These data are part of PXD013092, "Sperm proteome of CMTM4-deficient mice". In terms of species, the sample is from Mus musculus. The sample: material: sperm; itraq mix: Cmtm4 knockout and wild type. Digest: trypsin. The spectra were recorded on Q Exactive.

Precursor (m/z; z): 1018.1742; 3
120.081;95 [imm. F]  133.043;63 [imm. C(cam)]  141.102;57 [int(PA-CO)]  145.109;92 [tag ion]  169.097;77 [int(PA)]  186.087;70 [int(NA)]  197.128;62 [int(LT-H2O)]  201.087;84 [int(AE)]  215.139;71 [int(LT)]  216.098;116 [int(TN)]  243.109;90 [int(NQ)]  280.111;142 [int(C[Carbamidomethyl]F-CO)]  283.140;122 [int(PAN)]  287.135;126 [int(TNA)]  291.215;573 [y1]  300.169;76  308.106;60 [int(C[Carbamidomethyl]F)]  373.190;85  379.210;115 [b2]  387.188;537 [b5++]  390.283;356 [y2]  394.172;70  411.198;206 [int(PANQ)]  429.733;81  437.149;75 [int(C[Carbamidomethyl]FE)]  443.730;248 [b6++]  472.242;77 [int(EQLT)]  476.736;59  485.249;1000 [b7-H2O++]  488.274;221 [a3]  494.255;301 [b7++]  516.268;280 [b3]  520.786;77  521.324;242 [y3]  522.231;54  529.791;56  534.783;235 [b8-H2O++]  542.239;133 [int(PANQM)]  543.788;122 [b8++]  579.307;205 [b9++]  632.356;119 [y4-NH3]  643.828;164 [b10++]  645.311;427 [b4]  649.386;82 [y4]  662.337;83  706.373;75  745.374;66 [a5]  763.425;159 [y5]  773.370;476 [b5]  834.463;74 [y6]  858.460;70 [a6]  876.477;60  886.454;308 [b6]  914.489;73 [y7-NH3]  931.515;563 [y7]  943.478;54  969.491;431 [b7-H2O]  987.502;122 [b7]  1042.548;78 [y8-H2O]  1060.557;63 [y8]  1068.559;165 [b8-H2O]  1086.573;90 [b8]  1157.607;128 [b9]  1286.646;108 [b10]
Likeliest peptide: [iTRAQ4plex]-AYHEQLTVAEITNAC[Carbamidomethyl]FEPANQMVK[iTRAQ4plex] (99%)
Theoretical neutral mass: 3051.5038 Da
Error: -1.0 ppm
Matched intensity: 92%
Bond coverage: 17 of 23
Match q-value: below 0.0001
Protein's organism: Mus musculus
Neutral mass: 3051.501 Da
Order taken from the database: A1-Y2, I11-F16